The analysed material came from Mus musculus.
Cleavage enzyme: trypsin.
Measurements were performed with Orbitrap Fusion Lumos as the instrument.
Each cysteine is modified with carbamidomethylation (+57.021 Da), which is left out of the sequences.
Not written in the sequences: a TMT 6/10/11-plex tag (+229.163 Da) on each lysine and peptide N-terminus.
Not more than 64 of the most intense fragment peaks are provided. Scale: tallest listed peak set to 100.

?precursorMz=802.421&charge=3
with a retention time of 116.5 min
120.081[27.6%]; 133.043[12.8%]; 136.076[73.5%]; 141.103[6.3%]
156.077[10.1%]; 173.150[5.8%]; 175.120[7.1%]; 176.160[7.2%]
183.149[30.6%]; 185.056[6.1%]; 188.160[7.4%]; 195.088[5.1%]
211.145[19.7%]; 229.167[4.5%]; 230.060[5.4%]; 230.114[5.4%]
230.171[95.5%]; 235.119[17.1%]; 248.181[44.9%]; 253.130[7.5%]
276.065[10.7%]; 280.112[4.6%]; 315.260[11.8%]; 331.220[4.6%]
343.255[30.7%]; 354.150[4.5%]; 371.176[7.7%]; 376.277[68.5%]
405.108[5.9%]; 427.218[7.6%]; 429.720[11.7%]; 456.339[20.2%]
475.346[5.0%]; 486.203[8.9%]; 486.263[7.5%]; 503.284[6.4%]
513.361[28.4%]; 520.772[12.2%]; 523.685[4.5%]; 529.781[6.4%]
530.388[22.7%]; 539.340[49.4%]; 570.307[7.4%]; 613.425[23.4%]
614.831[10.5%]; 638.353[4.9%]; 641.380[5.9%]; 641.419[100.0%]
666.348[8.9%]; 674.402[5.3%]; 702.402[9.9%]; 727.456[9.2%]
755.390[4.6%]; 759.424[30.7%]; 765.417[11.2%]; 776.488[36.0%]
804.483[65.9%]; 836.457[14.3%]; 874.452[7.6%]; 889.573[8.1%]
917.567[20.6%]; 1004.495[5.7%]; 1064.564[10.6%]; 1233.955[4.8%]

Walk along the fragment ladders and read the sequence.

In neutral form, the 3+ precursor at m/z 802.421 has a mass of 2404.241 Da.

From a start of water plus a proton (19.018), the y ions read from the C-terminal end:
y1 376.277: +357.259 = K(+229.16)
y2 539.340: +163.063 = Y
y3 702.402: +163.062 = Y
y4 759.424: +57.022 = G
y5 874.452: +115.028 = D
From: last y ion; to: whole peptide (MH+); difference: 1530.80 = unidentified residues

b series, N-terminal residue first, counted from a proton (1.007):
b1 343.255: +342.248 = L/I with the terminal +229.16
b2 456.339: +113.084 = L/I
b3 513.361: +57.022 = G
b4 641.419: +128.058 = Q
b5 804.483: +163.064 = Y
b6 917.567: +113.084 = L/I

b 917.567 plus y 874.452 differs from the neutral mass plus two protons by 614.24 = unidentified residues

From these steps alone: LLGQYL<gap 614.24>DGYYK. Each L may be isoleucine.

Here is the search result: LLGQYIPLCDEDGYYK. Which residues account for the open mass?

PLC[+57.0215]DE accounts for the 614.24 gap (calc. 614.237).
The peptide's calculated mass is 2404.239 Da.

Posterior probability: 0.99
Labelled peaks:
| m/z | ion |
|---|---|
| 641.42 | b4 |
| 230.17 | whole tag |
| 136.08 | imm. Y |
| 376.28 | y1 |
| 804.48 | b5 |
| 539.34 | y2 |
| 776.49 | a5 |
| 343.26 | b1 |
| 759.42 | y4 |
| 183.15 | int. IP-CO |
| 513.36 | b3 |
| 613.43 | a4 |
| 917.57 | b6 |
| 456.34 | b2 |
| 211.15 | int. IP |
| 133.04 | imm. C(cam) |
| 315.26 | a1 |
| 276.07 | int. CD |
| 702.40 | y3 |
| 486.20 | int. PLCD |
| 889.57 | a6 |
| 371.18 | int. PLC |
| 874.45 | y5 |
| 405.11 | int. CDE |